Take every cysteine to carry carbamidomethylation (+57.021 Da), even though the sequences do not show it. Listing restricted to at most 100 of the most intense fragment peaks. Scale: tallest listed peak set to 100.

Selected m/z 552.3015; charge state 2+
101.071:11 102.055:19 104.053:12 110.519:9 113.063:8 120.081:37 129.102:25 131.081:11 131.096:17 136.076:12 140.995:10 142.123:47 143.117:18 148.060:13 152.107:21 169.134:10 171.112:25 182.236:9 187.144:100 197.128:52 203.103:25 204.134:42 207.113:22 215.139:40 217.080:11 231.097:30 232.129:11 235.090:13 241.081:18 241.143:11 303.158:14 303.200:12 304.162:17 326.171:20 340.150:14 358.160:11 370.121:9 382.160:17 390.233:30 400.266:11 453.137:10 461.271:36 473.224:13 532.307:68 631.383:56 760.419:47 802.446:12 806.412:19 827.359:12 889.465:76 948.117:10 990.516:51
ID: LTEEVAASVGK
Confidence: 99%
Modified residues: none; Calculated mass: 1102.5870 Da; Explained intensity: 65%; Protein's organism: Physcomitrium patens; Measured neutral mass: 1102.588 Da; Order not fixed by the main ion series: G10-K11
Peaks accounted for:
y2 204.134
y3 303.200
y4 390.233
y5 461.271
y6 532.307
y7 631.383
y8 760.419
y9 889.465
y10 990.516
b2 215.139
b4 473.224
y1-H2O 129.102
b2-H2O 197.128
b3-H2O 326.171
a2 187.144
int(VA-CO) 143.117
int(VA) 171.112
int(TE-CO) 203.103
int(TE) 231.097
int(EEV-H2O) 340.150
int(EEV) 358.160
imm(E) 102.055

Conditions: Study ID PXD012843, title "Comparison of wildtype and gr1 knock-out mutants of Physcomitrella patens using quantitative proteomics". Sample organism: Physcomitrium patens. Experimental condition: material: protonema; treatment: high light; time: 1 h; mixed genotypes: wild type background (plastid roGFP2 sensor line) and gr1 knockout. Protease used: trypsin. These are HCD spectra acquired on Q Exactive.